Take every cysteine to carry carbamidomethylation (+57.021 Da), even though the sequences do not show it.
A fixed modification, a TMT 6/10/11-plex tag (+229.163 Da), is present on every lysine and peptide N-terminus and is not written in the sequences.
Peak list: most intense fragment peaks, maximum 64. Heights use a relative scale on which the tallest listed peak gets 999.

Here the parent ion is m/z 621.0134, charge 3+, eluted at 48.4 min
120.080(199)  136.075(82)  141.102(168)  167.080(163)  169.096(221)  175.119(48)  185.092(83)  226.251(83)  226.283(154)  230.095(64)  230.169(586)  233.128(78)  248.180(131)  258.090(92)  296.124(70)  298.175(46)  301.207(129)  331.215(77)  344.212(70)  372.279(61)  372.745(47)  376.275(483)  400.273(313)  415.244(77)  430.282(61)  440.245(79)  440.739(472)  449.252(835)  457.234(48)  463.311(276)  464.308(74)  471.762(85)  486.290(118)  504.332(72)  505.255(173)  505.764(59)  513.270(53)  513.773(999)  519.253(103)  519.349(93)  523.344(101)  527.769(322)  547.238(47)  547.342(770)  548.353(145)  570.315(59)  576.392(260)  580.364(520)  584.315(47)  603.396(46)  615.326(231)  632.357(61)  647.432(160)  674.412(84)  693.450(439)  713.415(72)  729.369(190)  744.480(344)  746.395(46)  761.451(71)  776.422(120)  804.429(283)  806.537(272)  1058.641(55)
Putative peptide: AVFPCPSEPALSK
Estimated confidence: confident
PTMs: only the fixed ones; Molecular formula: C79[13C]8H139N17[15N]2O23S; Calculated mass: 1860.0221 Da; Precursor error: -2.0 ppm; Intensity explained: 34%; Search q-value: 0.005; Protein's organism: Homo sapiens; Stretches of unproven order: P4-C5, P6-E8
Fragment matches: 547.342 b3; 230.169 cleaved tag; 376.275 y1; 744.480 y5; 400.273 b2; 804.429 b5; 463.311 y2; 576.392 y3; 120.080 F immonium; 647.432 y4; 301.207 b1; 519.349 a3; 372.279 a2; 372.745 y5^2

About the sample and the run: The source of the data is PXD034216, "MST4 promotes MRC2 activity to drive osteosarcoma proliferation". The sample analysed here came from Homo sapiens. Sample details: strain: SaOS-2; material: osteosarcoma cells; tmt mix: MST4 overexpression and empty vector control, three replicates each. The proteins underwent trypsin digestion. Setup: Orbitrap Fusion, HCD.